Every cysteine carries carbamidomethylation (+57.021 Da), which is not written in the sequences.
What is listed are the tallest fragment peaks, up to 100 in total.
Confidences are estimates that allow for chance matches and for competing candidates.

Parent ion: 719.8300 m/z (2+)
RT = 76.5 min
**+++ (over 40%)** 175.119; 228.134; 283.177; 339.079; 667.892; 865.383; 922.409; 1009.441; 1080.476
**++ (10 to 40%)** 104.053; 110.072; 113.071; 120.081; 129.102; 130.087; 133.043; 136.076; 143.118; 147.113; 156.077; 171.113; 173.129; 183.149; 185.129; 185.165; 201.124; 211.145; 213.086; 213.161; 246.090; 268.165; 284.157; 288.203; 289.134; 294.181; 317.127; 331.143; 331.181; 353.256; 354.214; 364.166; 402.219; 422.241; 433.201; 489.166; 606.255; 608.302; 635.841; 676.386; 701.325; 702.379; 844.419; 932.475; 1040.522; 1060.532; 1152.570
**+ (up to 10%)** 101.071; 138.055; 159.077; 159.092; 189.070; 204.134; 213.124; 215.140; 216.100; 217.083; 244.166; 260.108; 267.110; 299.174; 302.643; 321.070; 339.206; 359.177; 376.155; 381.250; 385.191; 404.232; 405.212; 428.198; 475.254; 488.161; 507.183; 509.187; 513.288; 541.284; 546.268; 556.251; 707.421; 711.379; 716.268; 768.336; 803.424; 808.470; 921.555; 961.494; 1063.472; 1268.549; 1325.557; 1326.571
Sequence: LGGMASGPCGEQFK [high]
Elemental formula: C60H95N17O20S2; Calculated mass: 1437.6381 Da; Precursor mass error: +5.1 ppm; Matched intensity: 46%; Protein: Mitochondrial intermembrane space import and assembly protein 40 (CHCHD4, Q8N4Q1); Residues: 56-69; Organism: Homo sapiens
Interpreted peaks:
y9: 1009.441
b3: 228.134
y8: 922.409
y10: 1080.476
y7: 865.383
y1-H2O: 129.102
y1: 147.113
b2: 171.113
Imm-M: 104.053
int(GGMA): 317.127
y5: 608.302
int(GGM): 246.090
y2: 294.181
y1-NH3: 130.087
y3: 422.241
Imm-C(cam): 133.043
Imm-F: 120.081
a2: 143.118
a4: 331.181
y7^2: 433.201
y11^2: 606.255
Imm-Q: 101.071
y3-H2O: 404.232
y12: 1268.549
b4: 359.177
int(ASG): 216.100
y13+i: 1326.571
y13: 1325.557
y3-NH3: 405.212
int(GMA): 260.108
b7-H2O: 556.251
y6: 768.336

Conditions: This sample is of Homo sapiens origin. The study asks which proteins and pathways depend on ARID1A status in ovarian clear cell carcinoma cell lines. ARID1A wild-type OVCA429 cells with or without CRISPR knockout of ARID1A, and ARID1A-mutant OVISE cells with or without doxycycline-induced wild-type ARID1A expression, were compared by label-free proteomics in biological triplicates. Experimental condition: strain: OVISE; material: cultured cells; genotype: ARID1A mutant with tet-inducible wild-type ARID1A; treatment: vehicle (DMSO); time: 96 h; medium: RPMI 1640 with 10% fetal calf serum. Fragmentation method: HCD.